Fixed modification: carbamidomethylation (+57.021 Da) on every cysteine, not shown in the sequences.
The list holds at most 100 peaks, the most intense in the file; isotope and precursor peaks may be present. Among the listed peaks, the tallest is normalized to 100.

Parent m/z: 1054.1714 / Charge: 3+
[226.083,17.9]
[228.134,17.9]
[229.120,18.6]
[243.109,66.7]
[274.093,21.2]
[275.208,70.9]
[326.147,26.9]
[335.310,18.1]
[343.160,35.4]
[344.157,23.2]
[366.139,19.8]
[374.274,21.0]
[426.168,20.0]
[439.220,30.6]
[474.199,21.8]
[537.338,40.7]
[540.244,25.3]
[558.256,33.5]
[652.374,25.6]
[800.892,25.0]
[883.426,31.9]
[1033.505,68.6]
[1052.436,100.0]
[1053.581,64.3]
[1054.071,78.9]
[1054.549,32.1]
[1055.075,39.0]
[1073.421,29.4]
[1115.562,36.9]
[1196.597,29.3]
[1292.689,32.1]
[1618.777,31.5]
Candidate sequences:
1. DVQNTFYDIVAEFGPM[Oxidation]EHTQAVDYVKK, probability 0.90
Theoretical neutral mass: 3159.4859 Da
Precursor mass error: +2.0 ppm
Matched intensity: 36%
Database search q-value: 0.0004
Protein match: NADPH--cytochrome P450 reductase (Por, P37040)
Position in protein: 639-665
Taxon: Mus musculus
Residues the ladder does not order: D1-Q3, N4-T5, F6-E12, G14-V22
Fragment matches: y2 at 275.208 | y4 at 537.338 | b3 at 343.160 | b5 at 558.256 | y15^2 at 883.426 | y14 at 1618.777 | QNT-H2O internal at 326.147 | y5 at 652.374 | b5-H2O at 540.244 | y14-H2O^2 at 800.892 | QNT internal at 344.157 | y3 at 374.274 | FYD internal at 426.168

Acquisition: The sample was sourced from Mus musculus. Sample conditions: strain: GAN-KP gastric cancer cells; material: extracellular vesicles from conditioned medium. The peptides result from digestion with trypsin. Data were collected on Q Exactive.